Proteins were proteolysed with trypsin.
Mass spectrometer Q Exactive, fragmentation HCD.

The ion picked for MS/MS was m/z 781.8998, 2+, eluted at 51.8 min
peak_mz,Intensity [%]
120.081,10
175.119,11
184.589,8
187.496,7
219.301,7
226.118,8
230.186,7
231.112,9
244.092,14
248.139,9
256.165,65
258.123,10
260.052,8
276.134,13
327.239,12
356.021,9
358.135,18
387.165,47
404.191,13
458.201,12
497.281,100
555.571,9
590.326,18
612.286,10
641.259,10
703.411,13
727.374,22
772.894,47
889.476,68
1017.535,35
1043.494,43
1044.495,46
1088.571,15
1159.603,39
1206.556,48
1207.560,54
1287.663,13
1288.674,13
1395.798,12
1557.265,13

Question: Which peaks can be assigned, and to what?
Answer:
175.12 → y1
590.33 → y6
703.41 → y7
889.48 → y9
1017.54 → y10
1088.57 → y11
1159.60 → y12
1287.66 → y13
276.13 → b2
404.19 → b3
258.12 → b2-H2O
387.17 → b3-NH3
458.20 → b4-NH3
248.14 → a2
772.89 → p-H2O^2
120.08 → immonium F
1288.67 → y13 M+1

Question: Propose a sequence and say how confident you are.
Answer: {"QFQAAQGELGSALSR": "confident"}

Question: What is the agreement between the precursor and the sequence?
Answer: The theoretical value, m/z 781.8997, yields a relative error of +0.1 ppm.

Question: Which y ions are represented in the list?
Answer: y1, y6, y7, y9, y10, y11, y12 and y13.